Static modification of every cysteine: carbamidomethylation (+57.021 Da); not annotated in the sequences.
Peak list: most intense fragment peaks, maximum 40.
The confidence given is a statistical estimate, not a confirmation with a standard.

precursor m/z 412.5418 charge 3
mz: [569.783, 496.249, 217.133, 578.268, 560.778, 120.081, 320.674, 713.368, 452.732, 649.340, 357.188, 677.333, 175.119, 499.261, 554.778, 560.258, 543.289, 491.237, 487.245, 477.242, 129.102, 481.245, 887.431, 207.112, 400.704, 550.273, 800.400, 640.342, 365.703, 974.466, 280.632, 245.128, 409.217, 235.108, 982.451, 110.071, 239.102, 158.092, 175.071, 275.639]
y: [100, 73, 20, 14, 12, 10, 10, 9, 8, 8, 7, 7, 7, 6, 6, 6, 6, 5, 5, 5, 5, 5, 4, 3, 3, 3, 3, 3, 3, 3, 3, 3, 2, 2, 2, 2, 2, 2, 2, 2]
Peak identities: y1 at 175.119, y5 at 477.242, y7^2 at 365.703, y8^2 at 409.217, y9^2 at 452.732, y10^2 at 496.249, y11^2 at 569.783, b2 at 245.128, y1-NH3 at 158.092, y7-NH3 at 713.368, y7-NH3^2 at 357.188, y8-NH3 at 800.400, y8-NH3^2 at 400.704, y9-NH3 at 887.431, y10-NH3 at 974.466, y10-H2O^2 at 487.245, y11-H2O^2 at 560.778, a2 at 217.133, internal-SS at 175.071, internal-FS-CO at 207.112, internal-FS at 235.108, internal-PRSAS at 499.261, imm. F at 120.081
Proposed peptides:
#1 PFSSSPRSASGR, 0.99
Modified residues: none; Chemical formula: C51H82N18O18; Intensity explained: 77%; Order not fixed by the main ion series: P6-R7, S8-G11

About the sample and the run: Precursors were fragmented using HCD. The sample consists of synthetic peptides.